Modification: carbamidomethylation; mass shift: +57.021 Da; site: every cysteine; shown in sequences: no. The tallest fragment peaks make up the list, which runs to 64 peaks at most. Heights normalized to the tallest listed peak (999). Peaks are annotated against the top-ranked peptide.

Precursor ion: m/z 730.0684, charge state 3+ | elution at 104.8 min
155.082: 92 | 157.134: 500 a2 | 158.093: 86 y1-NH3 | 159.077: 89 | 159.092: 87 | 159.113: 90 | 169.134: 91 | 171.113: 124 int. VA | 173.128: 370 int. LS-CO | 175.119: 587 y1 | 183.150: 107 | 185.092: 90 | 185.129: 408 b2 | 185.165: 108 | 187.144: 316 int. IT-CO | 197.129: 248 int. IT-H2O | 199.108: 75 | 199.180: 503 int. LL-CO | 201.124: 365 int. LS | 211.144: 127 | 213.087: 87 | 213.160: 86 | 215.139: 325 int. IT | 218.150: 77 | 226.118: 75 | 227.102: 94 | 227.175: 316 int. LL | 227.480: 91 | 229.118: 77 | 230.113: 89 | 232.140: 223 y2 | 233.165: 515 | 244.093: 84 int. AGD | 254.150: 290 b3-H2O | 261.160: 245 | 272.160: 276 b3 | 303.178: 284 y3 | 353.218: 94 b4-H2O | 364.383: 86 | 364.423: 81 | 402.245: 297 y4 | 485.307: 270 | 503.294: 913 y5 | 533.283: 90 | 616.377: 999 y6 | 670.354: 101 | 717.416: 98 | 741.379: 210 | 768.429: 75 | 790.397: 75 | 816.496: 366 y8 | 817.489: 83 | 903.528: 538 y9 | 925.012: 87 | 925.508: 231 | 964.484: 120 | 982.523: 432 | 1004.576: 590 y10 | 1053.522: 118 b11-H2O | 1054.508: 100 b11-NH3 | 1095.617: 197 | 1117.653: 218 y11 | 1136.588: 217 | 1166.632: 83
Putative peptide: ALSVNAGDEITLTSSLLTVAGR 99%
Modifications: none
Molecular formula: C93H162N26O34
Intensity explained: 66%
Source protein: Protein arginine N-methyltransferase domain-containing protein (MXAN_4412, Q1D440)
Residues: 408-429

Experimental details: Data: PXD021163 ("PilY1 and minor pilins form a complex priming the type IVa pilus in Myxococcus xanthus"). Source species: Myxococcus xanthus DK 1622. Sample conditions: strain: DK1622 derivative. Proteolysis: trypsin. The peptides were measured on Q Exactive.